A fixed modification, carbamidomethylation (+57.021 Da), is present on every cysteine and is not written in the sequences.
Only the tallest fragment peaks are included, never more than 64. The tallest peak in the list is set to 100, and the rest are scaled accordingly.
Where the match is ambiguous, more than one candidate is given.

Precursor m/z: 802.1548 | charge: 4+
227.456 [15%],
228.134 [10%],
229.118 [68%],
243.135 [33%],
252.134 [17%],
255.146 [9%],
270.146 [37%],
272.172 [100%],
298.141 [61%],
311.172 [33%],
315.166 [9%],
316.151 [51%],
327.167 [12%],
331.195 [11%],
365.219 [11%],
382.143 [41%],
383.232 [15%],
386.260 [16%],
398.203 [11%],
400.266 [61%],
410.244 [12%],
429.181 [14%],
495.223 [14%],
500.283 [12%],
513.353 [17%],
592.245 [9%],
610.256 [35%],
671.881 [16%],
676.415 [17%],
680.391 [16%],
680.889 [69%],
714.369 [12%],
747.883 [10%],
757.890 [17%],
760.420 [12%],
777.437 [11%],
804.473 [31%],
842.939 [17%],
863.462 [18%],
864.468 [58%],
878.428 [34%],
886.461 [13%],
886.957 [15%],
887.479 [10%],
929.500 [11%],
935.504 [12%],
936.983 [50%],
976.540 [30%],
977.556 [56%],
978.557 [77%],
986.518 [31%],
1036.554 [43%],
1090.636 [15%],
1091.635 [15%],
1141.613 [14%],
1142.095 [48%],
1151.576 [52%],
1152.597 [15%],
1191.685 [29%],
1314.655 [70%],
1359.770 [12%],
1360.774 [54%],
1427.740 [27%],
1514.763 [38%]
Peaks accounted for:
- internal-IN, 228.134
- b2, 229.118
- y2-NH3, 255.146
- y2, 272.172
- b3-H2O, 298.141
- internal-PGGV, 311.172
- internal-INS, 315.166
- b3, 316.151
- internal-SMY, 382.143
- y3, 400.266
- b4-H2O, 429.181
- y4, 513.353
- b5-H2O, 592.245
- b5, 610.256
- y5, 676.415
- y11++, 714.369
- y12++, 757.890
- y6, 804.473
- y14++, 842.939
- y15++, 886.461
- y15++ iso1, 886.957
- y7, 935.504
- y16++, 936.983
- y17++, 986.518
- y8, 1036.554
- y21++, 1141.613
- y9, 1151.576
- y10, 1314.655
- y11, 1427.740
- y12, 1514.763
Assignment: DISMYINSPGGVVTSGLSIYDTMQYIKPR (99%)
PTMs: none; Chemical formula: C142H225N35O45S2; Theoretical neutral mass: 3204.5835 Da; Backbone bonds with an ion: 19 of 28; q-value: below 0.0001; Residues whose order the peaks leave open: D1-I2, M4-Y5, I6-S8, P9-V12, G16-L17, P28-R29

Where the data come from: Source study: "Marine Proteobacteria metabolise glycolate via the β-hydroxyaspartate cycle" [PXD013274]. In terms of species, the sample is from Paracoccus denitrificans PD1222. The sample: strain: PD1222; material: cells; time: mid-exponential phase; extract: SDS lysate, tryptic peptides (SP3). The protease used was trypsin. The instrument used was Q Exactive.